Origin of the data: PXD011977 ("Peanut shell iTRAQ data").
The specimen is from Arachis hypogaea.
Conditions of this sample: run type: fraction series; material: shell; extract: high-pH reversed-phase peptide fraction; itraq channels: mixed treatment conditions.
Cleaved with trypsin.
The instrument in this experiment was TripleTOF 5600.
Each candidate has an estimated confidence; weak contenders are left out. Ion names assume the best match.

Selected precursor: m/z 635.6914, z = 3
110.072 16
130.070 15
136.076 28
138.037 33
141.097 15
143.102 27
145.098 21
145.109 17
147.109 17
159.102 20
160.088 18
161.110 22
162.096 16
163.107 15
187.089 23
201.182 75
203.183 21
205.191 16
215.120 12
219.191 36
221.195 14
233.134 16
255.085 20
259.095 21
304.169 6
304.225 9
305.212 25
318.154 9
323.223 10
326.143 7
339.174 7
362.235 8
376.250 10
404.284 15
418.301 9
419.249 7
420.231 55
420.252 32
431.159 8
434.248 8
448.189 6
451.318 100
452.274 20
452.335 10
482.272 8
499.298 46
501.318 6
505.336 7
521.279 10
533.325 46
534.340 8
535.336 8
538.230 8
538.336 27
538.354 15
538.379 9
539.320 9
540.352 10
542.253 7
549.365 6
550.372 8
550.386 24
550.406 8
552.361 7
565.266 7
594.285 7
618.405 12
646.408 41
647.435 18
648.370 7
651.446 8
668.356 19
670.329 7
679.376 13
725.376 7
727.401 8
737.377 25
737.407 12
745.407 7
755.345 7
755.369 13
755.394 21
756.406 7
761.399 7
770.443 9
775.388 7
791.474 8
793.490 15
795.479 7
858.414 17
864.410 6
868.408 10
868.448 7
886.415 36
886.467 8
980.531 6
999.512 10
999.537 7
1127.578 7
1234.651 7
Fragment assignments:
451.318	y1
550.386	y2
727.401	y10^2
452.274	b1
539.320	b2
668.356	b3
755.394	b4
886.415	b5
999.512	b6
1127.578	b7
501.318	y6-H2O^2
737.377	b4-H2O
868.408	b5-H2O
305.212	tag ion
Ranked matches:
#1 (itraq8)-FSESMIQEVVK(itraq8) [99%]
Mods: an iTRAQ 8-plex tag on the N-terminus and an iTRAQ 8-plex tag on K11 | Matched intensity: 20% | Cleavages seen: 9 of 10 | From protein: Serine/threonine protein phosphatase 2A regulatory subunit (Ahy_A10g050527, A0A444X069) | Organism: Arachis hypogaea | Precursor neutral mass: 1904.052 Da | Residues the ladder does not order: E8-V9